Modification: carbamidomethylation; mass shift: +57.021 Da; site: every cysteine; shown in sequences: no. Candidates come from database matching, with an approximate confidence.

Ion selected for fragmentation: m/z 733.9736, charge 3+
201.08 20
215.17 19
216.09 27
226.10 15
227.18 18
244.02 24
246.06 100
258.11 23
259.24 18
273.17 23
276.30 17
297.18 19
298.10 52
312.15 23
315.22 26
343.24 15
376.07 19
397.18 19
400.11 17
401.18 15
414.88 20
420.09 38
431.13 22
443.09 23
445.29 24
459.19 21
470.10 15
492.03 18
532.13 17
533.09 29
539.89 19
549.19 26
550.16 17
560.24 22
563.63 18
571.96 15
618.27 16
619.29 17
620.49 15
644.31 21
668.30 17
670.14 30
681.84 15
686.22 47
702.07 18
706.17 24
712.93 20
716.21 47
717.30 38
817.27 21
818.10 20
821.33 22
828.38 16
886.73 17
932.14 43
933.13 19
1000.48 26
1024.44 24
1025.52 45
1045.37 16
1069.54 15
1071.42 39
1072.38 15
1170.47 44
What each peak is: 246.06 is y2; 298.10 is b3-NH3; 315.22 is b3; 431.13 is y4-NH3; 532.13 is y5-NH3 or a5; 549.19 is y5; 560.24 is b5; 686.22 is y6; 817.27 is y7; 932.14 is y8; 933.13 is y8 M+1; 1045.37 is y9
Best candidate: VSQMNGCAFCIDMHTSDAR (high, 90%)
Modifications: only the fixed ones; Monoisotopic mass: 2198.8966 Da; Precursor error: +1.1 ppm; Organism: Bacillus subtilis; Neutral mass: 2198.899 Da; Order not fixed by the main ion series: V1-Q3, M4-N5, G6-C10, T15-D17, A18-R19

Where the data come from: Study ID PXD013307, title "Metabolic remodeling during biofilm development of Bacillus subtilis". Biological source: Bacillus subtilis subsp. subtilis NCIB 3610 = ATCC 6051 = DSM 10. Experimental condition: strain: NCIB 3610; material: pellicle biofilm cells; time: 28 h. The protease here was trypsin. Ions fragmented via HCD. Expect fragment mass errors of up to 0.5 m/z.